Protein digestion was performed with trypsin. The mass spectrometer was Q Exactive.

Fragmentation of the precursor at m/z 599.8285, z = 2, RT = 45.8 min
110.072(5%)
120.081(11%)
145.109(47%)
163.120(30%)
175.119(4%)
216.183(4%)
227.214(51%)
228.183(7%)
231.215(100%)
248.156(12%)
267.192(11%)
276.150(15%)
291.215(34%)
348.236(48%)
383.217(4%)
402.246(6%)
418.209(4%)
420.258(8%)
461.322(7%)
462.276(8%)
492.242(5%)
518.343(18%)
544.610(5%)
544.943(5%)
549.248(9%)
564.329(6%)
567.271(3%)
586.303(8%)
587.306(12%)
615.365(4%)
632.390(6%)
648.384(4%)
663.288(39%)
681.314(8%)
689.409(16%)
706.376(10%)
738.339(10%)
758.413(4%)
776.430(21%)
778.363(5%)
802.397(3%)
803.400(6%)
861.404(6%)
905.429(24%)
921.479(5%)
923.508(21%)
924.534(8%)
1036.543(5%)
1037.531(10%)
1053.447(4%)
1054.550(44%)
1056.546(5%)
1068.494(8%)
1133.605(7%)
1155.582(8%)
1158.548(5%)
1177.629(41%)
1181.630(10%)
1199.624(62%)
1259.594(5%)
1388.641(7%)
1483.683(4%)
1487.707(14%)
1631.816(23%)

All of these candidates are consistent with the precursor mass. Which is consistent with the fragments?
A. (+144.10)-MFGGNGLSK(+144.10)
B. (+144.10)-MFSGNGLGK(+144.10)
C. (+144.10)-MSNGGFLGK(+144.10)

Answer: B, (+144.10)-MFSGNGLGK(+144.10). A count of matched b and y ions gives 4 for A, 12 for B and 6 for C.

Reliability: secure, 99%
Assigned peaks: y_1 +K(+144.10) (291.22), y_2 +G (348.24), y_3 +L (461.32), y_4 +G (518.34), y_5 +N (632.39), y_6 +G (689.41), y_7 +S (776.43), y_8 +F (923.51), b_1 +(+144.10)-M (276.15), b_4 +FSG (567.27), b_5 +N (681.31), b_6 +G (738.34), y_5-NH3 (615.37), b_3-H2O (492.24), a_1 (248.16), imm(F) (120.08), tag ion (145.11)